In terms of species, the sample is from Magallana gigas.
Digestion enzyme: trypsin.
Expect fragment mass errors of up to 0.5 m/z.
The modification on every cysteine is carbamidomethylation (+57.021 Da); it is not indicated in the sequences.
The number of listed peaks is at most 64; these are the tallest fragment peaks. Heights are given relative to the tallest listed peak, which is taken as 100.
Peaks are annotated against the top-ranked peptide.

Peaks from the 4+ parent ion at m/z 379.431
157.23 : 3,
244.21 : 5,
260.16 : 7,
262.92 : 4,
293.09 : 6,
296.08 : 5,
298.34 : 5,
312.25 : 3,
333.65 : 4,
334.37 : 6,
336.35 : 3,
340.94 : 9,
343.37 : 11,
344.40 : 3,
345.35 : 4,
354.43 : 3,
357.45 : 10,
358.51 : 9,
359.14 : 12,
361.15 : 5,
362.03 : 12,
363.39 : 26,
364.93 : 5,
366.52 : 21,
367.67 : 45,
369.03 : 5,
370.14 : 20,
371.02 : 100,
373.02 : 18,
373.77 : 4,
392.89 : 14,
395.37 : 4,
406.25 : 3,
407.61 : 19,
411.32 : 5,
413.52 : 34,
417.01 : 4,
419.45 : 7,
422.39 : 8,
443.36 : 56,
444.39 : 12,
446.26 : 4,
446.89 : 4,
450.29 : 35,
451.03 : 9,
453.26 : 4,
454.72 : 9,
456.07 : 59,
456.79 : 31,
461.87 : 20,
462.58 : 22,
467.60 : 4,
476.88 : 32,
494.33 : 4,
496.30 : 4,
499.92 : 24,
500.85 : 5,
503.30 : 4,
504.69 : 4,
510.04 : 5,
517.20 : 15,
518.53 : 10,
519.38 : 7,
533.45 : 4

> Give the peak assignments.
  395.37 y3
  392.89 y6²⁺
  443.36 y7²⁺
  499.92 y8²⁺
  260.16 b2
  517.20 b4
  366.52 b6²⁺

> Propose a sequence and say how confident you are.
MQEQLTHHDFTK - probable